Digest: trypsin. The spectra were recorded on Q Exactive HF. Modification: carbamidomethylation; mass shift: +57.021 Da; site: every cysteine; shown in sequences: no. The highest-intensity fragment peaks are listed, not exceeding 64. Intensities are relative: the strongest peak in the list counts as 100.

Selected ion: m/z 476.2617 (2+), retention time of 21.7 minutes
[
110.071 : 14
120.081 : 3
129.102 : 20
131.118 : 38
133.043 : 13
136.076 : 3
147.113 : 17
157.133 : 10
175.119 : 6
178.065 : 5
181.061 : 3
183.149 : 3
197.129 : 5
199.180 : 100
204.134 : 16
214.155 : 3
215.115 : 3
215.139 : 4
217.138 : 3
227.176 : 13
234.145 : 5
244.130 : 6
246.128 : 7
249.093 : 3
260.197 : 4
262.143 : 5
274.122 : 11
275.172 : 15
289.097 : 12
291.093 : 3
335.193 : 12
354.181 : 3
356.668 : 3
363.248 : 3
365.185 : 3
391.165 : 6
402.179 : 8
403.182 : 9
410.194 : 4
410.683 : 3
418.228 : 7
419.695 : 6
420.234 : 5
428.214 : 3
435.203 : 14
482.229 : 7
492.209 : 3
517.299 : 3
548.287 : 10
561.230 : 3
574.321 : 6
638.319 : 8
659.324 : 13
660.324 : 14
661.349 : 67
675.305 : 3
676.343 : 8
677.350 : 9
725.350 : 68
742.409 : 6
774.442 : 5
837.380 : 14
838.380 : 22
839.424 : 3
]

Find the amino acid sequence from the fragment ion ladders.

With m/z 476.2617 and charge 2+, the precursor has a neutral mass of 950.509 Da.

Take water plus a proton (19.018) as the start and read the y series from the C-terminus:
y1 147.113: +128.095 = K
y2 234.145: +87.032 = S
y3 335.193: +101.048 = T
y4 482.229: +147.036 = M(+15.99)
y? 638.319: +156.090 = perhaps R, or G + V (order unknown)
y? 725.350: +87.031 = S
Going from the last y ion to the whole peptide (MH+): 226.17 = a mass that would fit L/I + L/I

Partial sequence: (226.17 Da)S(156.090 Da)M(ox)TSK.

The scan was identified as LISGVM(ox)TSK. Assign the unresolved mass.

226.17 = LI (calculated 226.168)
156.090 = GV (calculated 156.090)
The whole peptide comes to 950.511 Da, against 950.509 measured.

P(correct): 99%
Annotated peaks: 129.10 y1-H2O+; 147.11 y1+; 199.18 a2+; 227.18 b2+; 234.15 y2+; 244.13 int. SGV; 335.19 y3+; 391.17 int. SGVM(ox); 418.23 y4-CH4SO+; 482.23 y4+; 517.30 y5-CH4SO+; 574.32 y6-CH4SO+; 638.32 y6+; 661.35 y7-CH4SO+; 725.35 y7+
Likely interfering peptide: LCQLCAGK [z=2] - 204.13 y2+; 274.12 b2+; 275.17 y3+; 402.18 b3+; 435.20 y4+; 548.29 y5+; 676.34 y6+